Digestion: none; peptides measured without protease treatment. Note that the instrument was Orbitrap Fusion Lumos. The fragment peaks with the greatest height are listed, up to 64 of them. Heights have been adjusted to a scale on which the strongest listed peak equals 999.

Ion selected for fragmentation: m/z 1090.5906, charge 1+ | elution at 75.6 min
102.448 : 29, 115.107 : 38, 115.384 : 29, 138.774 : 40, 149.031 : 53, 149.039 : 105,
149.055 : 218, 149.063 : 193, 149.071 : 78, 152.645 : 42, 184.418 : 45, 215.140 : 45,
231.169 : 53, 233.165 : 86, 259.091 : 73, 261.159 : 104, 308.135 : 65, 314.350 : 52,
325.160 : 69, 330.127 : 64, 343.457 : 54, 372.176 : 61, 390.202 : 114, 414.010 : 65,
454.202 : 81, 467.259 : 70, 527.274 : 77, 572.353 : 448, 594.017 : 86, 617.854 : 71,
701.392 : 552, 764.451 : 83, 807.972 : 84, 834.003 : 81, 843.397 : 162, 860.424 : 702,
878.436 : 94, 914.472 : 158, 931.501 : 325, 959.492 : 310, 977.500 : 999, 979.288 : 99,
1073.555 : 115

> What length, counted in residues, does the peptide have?
Number of residues: 9.

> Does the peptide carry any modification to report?
No, there is none to report.

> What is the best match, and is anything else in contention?
1. FLEEANRVL (prob. 98%)

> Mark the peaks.
mz,ion
231.169,y2 +VL
572.353,y5 +ANR
701.392,y6 +E
261.159,b2 +FL
390.202,b3 +E
860.424,b7
959.492,b8 +V
843.397,b7-17
233.165,a2
931.501,a8
1073.555,precursor-17
259.091,int EE
330.127,int EEA
372.176,int LEE

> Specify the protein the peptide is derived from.
Ribosomal RNA-processing protein 8 (RRP8, O43159), residues 374 to 382.

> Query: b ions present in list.
b2, b3, b7 and b8.

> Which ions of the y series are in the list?
y2, y5 and y6.